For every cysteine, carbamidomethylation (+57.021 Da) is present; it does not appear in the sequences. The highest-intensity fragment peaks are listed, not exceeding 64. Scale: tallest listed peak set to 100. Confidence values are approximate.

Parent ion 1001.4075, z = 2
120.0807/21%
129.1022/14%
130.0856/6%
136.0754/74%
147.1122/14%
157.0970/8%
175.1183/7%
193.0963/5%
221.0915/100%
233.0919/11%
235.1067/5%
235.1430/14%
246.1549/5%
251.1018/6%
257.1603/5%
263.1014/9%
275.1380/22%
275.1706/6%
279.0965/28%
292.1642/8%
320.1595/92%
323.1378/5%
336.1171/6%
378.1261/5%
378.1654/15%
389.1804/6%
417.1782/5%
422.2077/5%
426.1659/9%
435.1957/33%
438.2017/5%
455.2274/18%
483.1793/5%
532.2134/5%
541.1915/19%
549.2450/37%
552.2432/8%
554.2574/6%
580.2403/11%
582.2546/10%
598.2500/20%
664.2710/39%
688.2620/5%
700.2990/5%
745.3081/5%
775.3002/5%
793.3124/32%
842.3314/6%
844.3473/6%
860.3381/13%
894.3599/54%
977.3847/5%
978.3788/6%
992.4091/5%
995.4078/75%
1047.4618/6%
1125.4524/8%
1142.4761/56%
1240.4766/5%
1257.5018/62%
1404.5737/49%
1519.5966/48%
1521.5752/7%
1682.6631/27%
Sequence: YGVYDFDFTTEDNCQK
Reliability: fairly high
Mods: only the fixed ones
Molecular formula: C88H120N20O32S
Matched intensity: 83%
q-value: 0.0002
Protein: ADF-H domain-containing protein (AXG93_2727s1120, A0A176VEX0)
Organism: Marchantia polymorpha
Ions assigned:
m/z 147.11: y(1)
m/z 275.17: y(2)
m/z 549.25: y(4)
m/z 664.27: y(5)
m/z 793.31: y(6)
m/z 894.36: y(7)
m/z 995.41: y(8)
m/z 1142.48: y(9)
m/z 1257.50: y(10)
m/z 1404.57: y(11)
m/z 1519.60: y(12)
m/z 1682.66: y(13)
m/z 221.09: b(2)
m/z 320.16: b(3)
m/z 598.25: b(5)
m/z 860.34: b(7)
m/z 129.10: y(1)-H2O
m/z 130.09: y(1)-NH3
m/z 257.16: y(2)-H2O
m/z 532.21: y(4)-NH3
m/z 775.30: y(6)-H2O
m/z 978.38: y(8)-NH3
m/z 1125.45: y(9)-NH3
m/z 1240.48: y(10)-NH3
m/z 580.24: b(5)-H2O
m/z 842.33: b(7)-H2O
m/z 193.10: a(2)
m/z 292.16: a(3)
m/z 992.41: prec-H2O++
m/z 157.10: int GV
m/z 235.11: int DF-CO
m/z 251.10: int YD-CO
m/z 263.10: int DF
m/z 279.10: int YD
m/z 378.13: int DFD
m/z 378.17: int VYD
m/z 426.17: int YDF
m/z 541.19: int YDFD
m/z 120.08: imm. F
m/z 136.08: imm. Y

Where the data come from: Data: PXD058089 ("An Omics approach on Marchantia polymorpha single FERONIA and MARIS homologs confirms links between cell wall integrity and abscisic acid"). The analysed material came from Marchantia polymorpha. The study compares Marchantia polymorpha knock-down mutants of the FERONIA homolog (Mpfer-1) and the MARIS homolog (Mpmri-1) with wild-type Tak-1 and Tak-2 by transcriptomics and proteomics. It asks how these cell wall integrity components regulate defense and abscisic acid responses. Experimental condition: run type: fraction series; material: thallus with rhizoids; pooled conditions: Tak-1, Tak-2, Mpfer-1, Mpmri-1; extract: strong cation exchange fractionation; fraction: SCX fraction 6. Digestion enzyme: trypsin. How were the spectra acquired? On Q Exactive Plus, using HCD.